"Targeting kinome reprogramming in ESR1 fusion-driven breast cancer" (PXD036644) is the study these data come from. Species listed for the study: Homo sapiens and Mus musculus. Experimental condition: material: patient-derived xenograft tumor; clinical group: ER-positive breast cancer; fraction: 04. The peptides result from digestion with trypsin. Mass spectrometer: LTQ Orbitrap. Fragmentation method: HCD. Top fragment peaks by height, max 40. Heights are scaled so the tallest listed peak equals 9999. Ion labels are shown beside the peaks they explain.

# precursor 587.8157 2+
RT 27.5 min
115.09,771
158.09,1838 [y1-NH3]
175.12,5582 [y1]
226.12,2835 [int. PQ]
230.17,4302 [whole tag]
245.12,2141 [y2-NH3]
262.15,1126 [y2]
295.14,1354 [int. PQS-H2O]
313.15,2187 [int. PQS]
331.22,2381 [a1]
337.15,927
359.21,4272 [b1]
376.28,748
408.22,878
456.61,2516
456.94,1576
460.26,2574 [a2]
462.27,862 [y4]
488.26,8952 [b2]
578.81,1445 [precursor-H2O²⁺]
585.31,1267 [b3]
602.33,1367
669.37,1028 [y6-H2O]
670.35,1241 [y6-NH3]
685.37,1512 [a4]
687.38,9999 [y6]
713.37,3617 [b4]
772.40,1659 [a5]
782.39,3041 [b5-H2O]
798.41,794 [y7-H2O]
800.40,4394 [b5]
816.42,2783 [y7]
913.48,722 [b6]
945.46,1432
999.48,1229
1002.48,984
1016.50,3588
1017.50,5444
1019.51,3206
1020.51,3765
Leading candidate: [TMT6plex]-EEPQSISR
Confidence: confident
Theoretical neutral mass: 1173.6193 Da
Error: -2.0 ppm
Bonds covered: 7 of 7
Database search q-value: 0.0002
Source protein: Lipid droplet assembly factor 1 (LDAF1, Q96B96)
Location: 4-11
Species: Homo sapiens